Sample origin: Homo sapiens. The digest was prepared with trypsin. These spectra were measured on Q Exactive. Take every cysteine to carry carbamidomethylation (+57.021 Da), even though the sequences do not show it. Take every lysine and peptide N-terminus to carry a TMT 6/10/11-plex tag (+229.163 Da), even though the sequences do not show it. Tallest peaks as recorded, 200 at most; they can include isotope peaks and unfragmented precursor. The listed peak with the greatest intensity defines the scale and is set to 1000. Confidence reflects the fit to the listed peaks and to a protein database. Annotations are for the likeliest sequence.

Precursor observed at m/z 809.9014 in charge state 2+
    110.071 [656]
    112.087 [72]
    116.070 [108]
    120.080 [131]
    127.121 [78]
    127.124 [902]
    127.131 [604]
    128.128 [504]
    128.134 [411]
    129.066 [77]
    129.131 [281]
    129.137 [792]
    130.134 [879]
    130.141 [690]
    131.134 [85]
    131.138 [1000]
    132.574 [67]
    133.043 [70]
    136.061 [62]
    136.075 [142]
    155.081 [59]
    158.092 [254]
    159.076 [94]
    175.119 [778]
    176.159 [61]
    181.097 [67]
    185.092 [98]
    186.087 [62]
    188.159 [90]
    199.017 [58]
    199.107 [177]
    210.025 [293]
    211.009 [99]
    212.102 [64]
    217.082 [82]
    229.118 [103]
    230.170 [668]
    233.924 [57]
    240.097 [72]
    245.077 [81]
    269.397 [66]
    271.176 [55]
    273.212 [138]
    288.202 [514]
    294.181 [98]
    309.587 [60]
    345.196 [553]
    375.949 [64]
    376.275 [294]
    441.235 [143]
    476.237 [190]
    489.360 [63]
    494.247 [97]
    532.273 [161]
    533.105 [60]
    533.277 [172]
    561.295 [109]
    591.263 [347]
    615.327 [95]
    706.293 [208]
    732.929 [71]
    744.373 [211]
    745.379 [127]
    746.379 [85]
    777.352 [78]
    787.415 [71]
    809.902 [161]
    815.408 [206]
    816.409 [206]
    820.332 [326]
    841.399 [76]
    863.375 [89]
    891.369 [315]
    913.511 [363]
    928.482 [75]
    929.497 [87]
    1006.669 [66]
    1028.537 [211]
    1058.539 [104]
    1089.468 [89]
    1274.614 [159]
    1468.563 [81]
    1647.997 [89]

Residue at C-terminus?
That is arginine (R).

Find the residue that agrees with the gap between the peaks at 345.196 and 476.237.
The match is methionine (M): gap 131.041, residue mass 131.040.

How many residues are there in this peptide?
Residues: 12.

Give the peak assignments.
tag reporter = 131.138 | tag reporter = 127.124 | tag reporter = 130.134 | tag reporter = 129.137 | y1 = 175.119 | tag reporter = 130.141 | cleaved tag = 230.170 | tag reporter = 127.131 | b1 = 345.196 | y2 = 288.202 | tag reporter = 128.128 | tag reporter = 128.134 | y8 = 913.511 | b3 = 591.263 | b5 = 820.332 | b6 = 891.369 | tag reporter = 129.131 | y1-NH3 = 158.092 | y9 = 1028.537 | b4 = 706.293 | b2 = 476.237 | int(PT) = 199.107 | p++ = 809.902 | int(PTIE) = 441.235 | a6 = 863.375 | b8 = 1089.468 | tag reporter = 131.134 | tag reporter = 127.121 | R-NH3 immonium = 112.087 | int(PT-H2O) = 181.097 | int(NA) = 186.087 | y2-NH3 = 271.176

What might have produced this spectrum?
{"DMN(deam)DNAPTIEIR": 0.99}